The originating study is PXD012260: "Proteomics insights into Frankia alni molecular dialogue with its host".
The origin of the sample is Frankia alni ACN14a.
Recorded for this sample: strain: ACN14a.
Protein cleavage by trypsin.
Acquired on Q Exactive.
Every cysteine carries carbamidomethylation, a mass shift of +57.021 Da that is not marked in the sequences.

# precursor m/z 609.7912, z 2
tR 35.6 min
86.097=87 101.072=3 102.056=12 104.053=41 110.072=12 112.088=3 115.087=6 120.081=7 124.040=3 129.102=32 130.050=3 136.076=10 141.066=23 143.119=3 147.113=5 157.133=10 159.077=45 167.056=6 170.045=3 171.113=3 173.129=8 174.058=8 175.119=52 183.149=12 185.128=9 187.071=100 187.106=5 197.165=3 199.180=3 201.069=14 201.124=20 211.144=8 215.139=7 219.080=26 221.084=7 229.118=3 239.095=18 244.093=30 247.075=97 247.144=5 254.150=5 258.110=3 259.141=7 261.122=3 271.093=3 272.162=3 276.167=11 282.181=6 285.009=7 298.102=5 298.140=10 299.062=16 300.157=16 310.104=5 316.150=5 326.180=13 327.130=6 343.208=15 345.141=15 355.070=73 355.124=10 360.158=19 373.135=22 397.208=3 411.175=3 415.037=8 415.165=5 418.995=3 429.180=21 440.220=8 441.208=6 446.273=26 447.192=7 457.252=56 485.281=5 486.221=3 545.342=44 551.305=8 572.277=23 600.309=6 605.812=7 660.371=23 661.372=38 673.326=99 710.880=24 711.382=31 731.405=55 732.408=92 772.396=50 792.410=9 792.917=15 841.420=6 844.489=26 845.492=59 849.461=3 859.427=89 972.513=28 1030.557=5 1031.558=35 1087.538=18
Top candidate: MDLSVTDNPAR
P(correct): 99%
Alternative assignments: none in contention
Modifications: none; Monoisotopic mass: 1217.5710 Da; Explained intensity: 40%; Organism: Frankia alni; Measured neutral mass: 1217.568 Da; Cleavage: one end was not made by the enzyme
Assigned peaks: 86.097 is immonium L/I, 104.053 is immonium M, 112.088 is immonium R-NH3, 175.119 is y1, 219.080 is a2, 247.075 is b2, 298.140 is internal DLS-H2O, 316.150 is internal DLS, 326.180 is y3-NH3, 327.130 is internal DNP, 343.208 is y3, 360.158 is b3, 429.180 is b4-H2O, 440.220 is y4-NH3, 447.192 is b4, 457.252 is y4, 572.277 is y5, 673.326 is y6, 772.396 is y7, 841.420 is y8-H2O, 859.427 is y8, 972.513 is y9, 1087.538 is y10